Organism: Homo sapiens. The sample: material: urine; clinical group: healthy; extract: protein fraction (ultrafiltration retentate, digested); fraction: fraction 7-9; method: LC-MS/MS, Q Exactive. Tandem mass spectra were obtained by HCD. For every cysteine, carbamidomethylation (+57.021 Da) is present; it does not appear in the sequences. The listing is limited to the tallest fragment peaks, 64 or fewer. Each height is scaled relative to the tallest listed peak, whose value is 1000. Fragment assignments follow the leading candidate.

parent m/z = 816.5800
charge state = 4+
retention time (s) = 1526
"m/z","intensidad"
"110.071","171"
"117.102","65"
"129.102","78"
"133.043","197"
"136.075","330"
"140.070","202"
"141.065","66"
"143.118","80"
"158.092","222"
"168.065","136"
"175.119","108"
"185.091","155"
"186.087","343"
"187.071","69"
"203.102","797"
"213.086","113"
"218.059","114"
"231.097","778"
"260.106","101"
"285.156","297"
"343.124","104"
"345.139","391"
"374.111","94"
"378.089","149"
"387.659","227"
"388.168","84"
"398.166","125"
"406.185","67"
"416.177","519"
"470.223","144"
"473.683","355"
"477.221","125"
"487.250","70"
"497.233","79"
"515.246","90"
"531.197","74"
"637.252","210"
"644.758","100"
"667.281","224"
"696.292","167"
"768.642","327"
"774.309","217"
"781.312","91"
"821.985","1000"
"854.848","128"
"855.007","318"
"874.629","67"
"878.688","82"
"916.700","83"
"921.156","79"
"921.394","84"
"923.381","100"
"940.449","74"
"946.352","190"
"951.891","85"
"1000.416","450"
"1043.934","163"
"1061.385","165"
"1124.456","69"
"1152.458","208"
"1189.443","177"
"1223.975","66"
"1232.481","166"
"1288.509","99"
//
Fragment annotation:
y1 175.119
y3 406.185
y4 477.221
y5 637.252
y6 774.309
y6(2+) 387.659
y8 946.352
y8(2+) 473.683
y9 1061.385
y9(2+) 531.197
y10 1189.443
y11 1288.509
y11(2+) 644.758
y13(2+) 781.312
y14(2+) 854.848
y15(2+) 923.381
y16(2+) 951.891
y17(2+) 1000.416
y17(3+) 667.281
y18(2+) 1043.934
y18(3+) 696.292
y20(2+) 1152.458
y20(3+) 768.642
y21(2+) 1232.481
y21(3+) 821.985
y22(3+) 855.007
y23(3+) 878.688
y24(3+) 916.700
y1-NH3 158.092
internal SP 185.091
internal NA 186.087
internal TE-CO 203.102
internal TE-H2O 213.086
internal CG 218.059
internal TE 231.097
internal VC 260.106
internal NAV 285.156
internal TEN 345.139
internal CGC 378.089
internal TENA 416.177
imm H 110.071
imm C(cam) 133.043
ID: (+42.01)-SRTENAVCGCSPGHFCIVQDGDHCAACR
Chance of being right: 90%
Next best: -
Mods: acetylation on the N-terminus
Monoisotopic mass: 3262.3219 Da
Precursor error: -9.5 ppm
Matched intensity: 82%
Protein: Tumor necrosis factor receptor superfamily member 14 (TNFRSF14, Q92956)
Residues: 112-139
Neutral mass: 3262.291 Da
Stretches of unproven order: S1-E4, G9-C10, C16-I17, G21-D22, A26-C27